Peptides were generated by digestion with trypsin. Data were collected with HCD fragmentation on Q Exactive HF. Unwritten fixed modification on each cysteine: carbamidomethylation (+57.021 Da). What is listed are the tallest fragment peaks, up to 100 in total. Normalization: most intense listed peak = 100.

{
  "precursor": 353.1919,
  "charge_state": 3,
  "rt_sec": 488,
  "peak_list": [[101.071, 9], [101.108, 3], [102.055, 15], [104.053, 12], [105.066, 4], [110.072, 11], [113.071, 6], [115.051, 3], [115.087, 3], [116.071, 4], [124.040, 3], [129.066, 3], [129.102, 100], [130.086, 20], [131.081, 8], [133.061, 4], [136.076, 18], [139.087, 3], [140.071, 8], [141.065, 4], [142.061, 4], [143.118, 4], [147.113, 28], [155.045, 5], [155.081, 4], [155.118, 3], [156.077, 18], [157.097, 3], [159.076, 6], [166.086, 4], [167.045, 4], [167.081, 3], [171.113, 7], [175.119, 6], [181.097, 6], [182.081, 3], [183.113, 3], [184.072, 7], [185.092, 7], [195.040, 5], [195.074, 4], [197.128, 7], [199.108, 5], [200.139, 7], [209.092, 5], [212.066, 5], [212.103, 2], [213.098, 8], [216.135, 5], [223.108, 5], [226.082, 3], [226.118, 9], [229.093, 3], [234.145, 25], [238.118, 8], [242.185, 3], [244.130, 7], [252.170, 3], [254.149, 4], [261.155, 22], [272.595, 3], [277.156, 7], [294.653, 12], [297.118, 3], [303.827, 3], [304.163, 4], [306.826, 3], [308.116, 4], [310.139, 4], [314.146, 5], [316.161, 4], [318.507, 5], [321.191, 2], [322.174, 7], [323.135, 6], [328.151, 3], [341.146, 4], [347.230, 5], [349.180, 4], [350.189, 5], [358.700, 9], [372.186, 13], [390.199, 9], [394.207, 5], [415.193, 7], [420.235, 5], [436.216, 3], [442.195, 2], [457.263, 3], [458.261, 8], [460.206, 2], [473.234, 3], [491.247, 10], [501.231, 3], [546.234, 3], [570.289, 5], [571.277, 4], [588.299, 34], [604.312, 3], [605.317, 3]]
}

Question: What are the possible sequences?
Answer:
* NNLKPTENK (prob. 99%)

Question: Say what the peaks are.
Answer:
imm K 101.108
imm E 102.055
y1-18 129.102
y1-17 130.086
y2(2+) 131.081
y1 147.113
b2-17 212.066
b2 229.093
y2-17 244.130
y2 261.155
y5(2+) 294.653
int PTE-18 310.139
int PTE 328.151
y6-17(2+) 350.189
y6(2+) 358.700
y3-18 372.186
y3 390.199
int PTEN 442.195
y4-18 473.234
y4 491.247
y5-18 570.289
y5-17 571.277
y5 588.299

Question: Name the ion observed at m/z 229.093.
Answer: That peak, m/z 229.093, is b2: the first 2 residues (NN), charge 1+.

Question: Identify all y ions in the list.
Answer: y1, y2, y3, y4, y5 and y6.

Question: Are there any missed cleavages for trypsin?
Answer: No, none.

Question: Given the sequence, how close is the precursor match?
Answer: Calc. m/z 353.1927, error -2.4 ppm.